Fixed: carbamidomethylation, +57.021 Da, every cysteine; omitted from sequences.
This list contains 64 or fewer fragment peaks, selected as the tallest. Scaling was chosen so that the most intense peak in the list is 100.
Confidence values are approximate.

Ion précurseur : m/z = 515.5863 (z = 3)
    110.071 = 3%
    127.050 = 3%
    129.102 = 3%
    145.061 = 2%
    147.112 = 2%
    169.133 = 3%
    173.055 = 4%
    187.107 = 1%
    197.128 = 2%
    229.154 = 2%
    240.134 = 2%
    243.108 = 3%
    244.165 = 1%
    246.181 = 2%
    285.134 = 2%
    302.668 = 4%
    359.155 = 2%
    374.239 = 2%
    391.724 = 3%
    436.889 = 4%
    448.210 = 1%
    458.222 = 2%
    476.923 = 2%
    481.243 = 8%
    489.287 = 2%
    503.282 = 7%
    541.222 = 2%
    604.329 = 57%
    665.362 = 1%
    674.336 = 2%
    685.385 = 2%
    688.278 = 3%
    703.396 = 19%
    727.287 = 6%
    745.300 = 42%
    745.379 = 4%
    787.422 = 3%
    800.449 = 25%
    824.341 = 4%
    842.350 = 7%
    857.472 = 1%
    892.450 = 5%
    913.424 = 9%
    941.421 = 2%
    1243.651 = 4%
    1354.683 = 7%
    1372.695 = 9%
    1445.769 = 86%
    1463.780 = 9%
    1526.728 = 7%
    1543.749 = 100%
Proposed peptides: {"GDEKEEGPVTEQVK": 0.99}
Elemental formula: C64H105N17O27; Theoretical neutral mass: 1543.7366 Da; Error: +0.3 ppm; Intensity explained: 49%; Backbone bonds with an ion: 10 of 13; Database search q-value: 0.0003; Organism: Mus musculus
Peak assignments: y1-H2O at 129.102, a2 at 145.061, y1 at 147.112, int PV-CO at 169.133, b2 at 173.055, int PV at 197.128, y2-NH3 at 229.154, y2 at 246.181, y5++ at 302.668, int TEQ at 359.155, y3 at 374.239, y7-H2O++ at 391.724, int VTEQ at 458.222, y4 at 503.282, b5-H2O at 541.222, y5 at 604.329, y6-H2O at 685.385, b6 at 688.278, y6 at 703.396, b7-H2O at 727.287, b7 at 745.300, y7 at 800.449, b8-H2O at 824.341, b8 at 842.350, y8 at 857.472, a9 at 913.424, b9 at 941.421, y11 at 1243.651, y12-H2O at 1354.683, y12 at 1372.695

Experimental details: Organism: Mus musculus. Proteins were subjected to digestion with trypsin. Note that the instrument was Orbitrap Fusion Lumos. Where isotope peaks gave a fragment's charge, it was converted to its singly charged m/z.